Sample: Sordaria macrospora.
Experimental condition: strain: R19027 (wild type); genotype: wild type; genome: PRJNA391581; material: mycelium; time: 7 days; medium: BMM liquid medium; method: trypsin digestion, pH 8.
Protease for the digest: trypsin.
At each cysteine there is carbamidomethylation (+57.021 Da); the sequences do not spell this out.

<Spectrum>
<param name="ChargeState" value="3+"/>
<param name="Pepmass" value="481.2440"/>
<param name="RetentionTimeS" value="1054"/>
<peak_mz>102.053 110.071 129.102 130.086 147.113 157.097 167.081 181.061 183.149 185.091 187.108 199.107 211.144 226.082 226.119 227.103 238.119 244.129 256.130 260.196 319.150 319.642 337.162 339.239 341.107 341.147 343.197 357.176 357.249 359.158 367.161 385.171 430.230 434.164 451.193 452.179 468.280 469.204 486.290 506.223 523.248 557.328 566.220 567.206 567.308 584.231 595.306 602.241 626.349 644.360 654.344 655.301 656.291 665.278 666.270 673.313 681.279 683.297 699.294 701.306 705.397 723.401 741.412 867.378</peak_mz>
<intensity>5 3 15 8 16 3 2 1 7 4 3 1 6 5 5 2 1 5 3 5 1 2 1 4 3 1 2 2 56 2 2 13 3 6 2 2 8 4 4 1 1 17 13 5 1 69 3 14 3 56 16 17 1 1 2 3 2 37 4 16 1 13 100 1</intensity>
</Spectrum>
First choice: ENDKDVPSAEPLK - confident
Chemical formula: C61H100N16O24
Monoisotopic mass: 1440.7096 Da
Bonds covered: 8 of 12
Source protein: Eukaryotic translation initiation factor 3 subunit A (TIF32, A0A8S8ZVP5)
Position in protein: 1027-1039
Stretches of unproven order: E1-D5
Annotated peaks:
  147.113 y1
  260.196 y2
  357.249 y3
  486.290 y4
  557.328 y5
  644.360 y6
  741.412 y7
  602.241 b5
  701.306 b6
  129.102 y1-H2O
  130.086 y1-NH3
  339.239 y3-H2O
  468.280 y4-H2O
  626.349 y6-H2O
  723.401 y7-H2O
  226.082 b2-H2O
  341.107 b3-H2O
  469.204 b4-H2O
  584.231 b5-H2O
  683.297 b6-H2O
  867.378 b8-H2O
  102.053 a1
  673.313 a6
  157.097 internal PS-CO
  167.081 internal PS-H2O
  183.149 internal PL-CO
  185.091 internal PS
  199.107 internal EP-CO
  211.144 internal PL
  227.103 internal EP
  238.119 internal PSA-H2O
  244.129 internal DK
  256.130 internal PSA
  343.197 internal KDV
  359.158 internal DKD
  385.171 internal PSAE
  595.306 internal PSAEPL